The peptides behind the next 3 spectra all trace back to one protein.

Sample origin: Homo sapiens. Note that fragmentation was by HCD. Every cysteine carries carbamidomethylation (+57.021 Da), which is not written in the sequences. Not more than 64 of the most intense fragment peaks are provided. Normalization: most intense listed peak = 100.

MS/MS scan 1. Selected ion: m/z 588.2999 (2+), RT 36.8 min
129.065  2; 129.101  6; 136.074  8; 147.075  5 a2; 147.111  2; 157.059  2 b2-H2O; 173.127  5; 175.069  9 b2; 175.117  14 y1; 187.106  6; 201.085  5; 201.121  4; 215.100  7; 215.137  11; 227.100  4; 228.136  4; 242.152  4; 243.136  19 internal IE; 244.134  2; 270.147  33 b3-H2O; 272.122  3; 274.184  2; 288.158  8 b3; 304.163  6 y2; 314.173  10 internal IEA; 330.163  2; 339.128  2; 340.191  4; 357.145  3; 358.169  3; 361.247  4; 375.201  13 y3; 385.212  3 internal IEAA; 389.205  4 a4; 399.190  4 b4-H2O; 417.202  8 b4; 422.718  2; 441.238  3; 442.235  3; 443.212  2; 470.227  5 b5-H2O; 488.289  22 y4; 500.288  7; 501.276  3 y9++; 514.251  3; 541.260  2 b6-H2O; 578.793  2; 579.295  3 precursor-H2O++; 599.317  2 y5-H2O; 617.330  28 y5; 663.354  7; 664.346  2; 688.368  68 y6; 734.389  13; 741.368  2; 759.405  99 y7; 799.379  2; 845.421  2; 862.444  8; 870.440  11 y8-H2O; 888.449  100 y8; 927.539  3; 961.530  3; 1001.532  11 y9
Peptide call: SSIEAAELAER
Chance of being right: 0.99
Other possibilities: none in contention

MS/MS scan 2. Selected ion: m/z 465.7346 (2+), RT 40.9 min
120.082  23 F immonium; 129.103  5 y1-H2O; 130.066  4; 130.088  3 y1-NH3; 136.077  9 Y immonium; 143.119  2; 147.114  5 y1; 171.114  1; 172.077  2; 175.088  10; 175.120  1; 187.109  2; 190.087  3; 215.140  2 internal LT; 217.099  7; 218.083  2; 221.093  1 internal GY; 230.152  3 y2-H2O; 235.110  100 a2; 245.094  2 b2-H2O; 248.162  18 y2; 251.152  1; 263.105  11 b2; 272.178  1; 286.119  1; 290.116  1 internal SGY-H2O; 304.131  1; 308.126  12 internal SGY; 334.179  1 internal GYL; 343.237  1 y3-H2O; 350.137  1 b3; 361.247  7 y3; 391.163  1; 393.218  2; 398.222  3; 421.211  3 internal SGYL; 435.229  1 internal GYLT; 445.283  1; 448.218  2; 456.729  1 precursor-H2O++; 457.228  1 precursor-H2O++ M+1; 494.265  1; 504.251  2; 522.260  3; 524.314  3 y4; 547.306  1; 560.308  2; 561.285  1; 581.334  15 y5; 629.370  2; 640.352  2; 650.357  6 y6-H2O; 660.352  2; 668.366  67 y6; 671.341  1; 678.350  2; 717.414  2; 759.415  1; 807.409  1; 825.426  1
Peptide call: DFSGYLTK
Chance of being right: 0.99
Other possibilities: none in contention

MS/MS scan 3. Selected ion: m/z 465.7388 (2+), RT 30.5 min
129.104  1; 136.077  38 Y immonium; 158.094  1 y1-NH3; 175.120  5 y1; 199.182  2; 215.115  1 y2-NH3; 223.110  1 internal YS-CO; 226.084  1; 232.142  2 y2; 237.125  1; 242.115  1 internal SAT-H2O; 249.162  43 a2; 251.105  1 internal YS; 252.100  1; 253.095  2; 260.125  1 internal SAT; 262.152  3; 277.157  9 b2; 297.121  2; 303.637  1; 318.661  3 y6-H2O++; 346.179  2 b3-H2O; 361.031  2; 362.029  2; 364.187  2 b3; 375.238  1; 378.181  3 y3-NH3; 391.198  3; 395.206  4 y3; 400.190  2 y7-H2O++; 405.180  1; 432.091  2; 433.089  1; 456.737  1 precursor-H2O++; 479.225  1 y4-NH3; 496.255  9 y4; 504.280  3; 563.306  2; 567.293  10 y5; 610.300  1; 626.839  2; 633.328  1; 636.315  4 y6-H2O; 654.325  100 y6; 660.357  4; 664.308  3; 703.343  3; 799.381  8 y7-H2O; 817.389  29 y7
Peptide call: IYSATYGR
Chance of being right: 0.99
Other possibilities: none in contention

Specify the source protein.
Protein eva-1 homolog C (EVA1C, P58658).

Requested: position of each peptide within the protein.
DFSGYLTK (51-58), IYSATYGR (186-193), SSIEAAELAER (402-412).

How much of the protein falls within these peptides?
That is 27 of 441 residues, so 6%.